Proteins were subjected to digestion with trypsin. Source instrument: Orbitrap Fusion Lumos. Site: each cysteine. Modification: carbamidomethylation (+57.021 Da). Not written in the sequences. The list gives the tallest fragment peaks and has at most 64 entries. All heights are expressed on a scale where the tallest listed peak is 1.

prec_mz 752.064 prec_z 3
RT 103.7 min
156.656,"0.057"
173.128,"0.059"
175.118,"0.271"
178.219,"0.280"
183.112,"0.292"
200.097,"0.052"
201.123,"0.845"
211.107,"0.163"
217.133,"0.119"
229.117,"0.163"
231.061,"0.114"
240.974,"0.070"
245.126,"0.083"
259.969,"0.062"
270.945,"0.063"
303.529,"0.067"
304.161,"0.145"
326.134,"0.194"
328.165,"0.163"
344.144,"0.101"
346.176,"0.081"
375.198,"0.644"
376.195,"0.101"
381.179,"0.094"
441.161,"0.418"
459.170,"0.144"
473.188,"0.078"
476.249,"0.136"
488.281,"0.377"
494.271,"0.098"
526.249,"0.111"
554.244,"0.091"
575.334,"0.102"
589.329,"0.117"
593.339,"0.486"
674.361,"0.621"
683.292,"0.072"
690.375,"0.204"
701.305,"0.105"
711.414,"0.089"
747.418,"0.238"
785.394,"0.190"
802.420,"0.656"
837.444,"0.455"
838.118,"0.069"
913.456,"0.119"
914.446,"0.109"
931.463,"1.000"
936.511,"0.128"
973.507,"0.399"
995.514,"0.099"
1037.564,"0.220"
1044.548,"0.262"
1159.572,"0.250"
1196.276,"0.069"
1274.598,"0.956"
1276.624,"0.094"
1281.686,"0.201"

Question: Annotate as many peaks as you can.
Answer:
- 476.249: y_5
- 589.329: y_6
- 690.375: y_7
- 837.444: y_8
- 936.511: y_9
- 1037.564: y_10
- 1281.686: y_12
- 201.123: b_2
- 494.271: b_5
- 593.339: b_6
- 747.418: b_8
- 973.507: b_10
- 183.112: b_2-H2O
- 575.334: b_6-H2O
- 173.128: a_2
- 328.165: internal-PFT-H2O
- 346.176: internal-PFT

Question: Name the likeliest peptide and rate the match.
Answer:
- VTVHGVPGPEPFTVFTINGGTK (firm)
Probably mixed in: EVDDLEQWIAER, charge 2, m/z 751.86; its peaks: y_1 175.118, b_2 229.117, y_2 304.161, b_3 344.144, y_3 375.198, b_4 459.170, y_4 488.281, y_5 674.361, y_6 802.420, y_7 931.463, y_8 1044.548, y_9 1159.572, y_10 1274.598